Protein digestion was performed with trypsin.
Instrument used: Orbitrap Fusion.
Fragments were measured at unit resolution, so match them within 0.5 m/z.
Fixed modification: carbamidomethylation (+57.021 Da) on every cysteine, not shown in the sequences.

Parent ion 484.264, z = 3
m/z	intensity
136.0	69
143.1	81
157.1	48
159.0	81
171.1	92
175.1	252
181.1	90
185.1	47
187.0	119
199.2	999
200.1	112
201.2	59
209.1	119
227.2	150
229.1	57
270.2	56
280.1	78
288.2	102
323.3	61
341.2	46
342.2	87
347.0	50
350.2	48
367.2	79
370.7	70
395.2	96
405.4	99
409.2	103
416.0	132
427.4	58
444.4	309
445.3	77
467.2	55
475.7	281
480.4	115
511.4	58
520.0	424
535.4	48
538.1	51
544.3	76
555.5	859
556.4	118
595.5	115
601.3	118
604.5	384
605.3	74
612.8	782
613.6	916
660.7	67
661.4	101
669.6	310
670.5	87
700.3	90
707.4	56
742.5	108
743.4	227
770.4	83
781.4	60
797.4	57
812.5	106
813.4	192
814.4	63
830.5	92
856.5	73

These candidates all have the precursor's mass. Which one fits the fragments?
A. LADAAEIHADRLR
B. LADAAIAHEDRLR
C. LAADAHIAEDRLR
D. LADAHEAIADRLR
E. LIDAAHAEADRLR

The answer is E, LIDAAHAEADRLR.

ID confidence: very high
Fragment ions: 175.1 = y1+; 288.2 = y2+; 444.4 = y3+; 280.1 = y4++; 830.5 = y7+; 416.0 = y7++; 520.0 = y9++; 555.5 = y10++; 612.8 = y11++; 409.2 = y11+++; 669.6 = y12++; 227.2 = b2+; 342.2 = b3+; 157.1 = y1-H2O+; 270.2 = y2-H2O+; 427.4 = y3-NH3+; 813.4 = y7-NH3+; 209.1 = b2-H2O+; 395.2 = b4-H2O+; 199.2 = a2+; 445.3 = y3+ isotope; 814.4 = y7-NH3+ isotope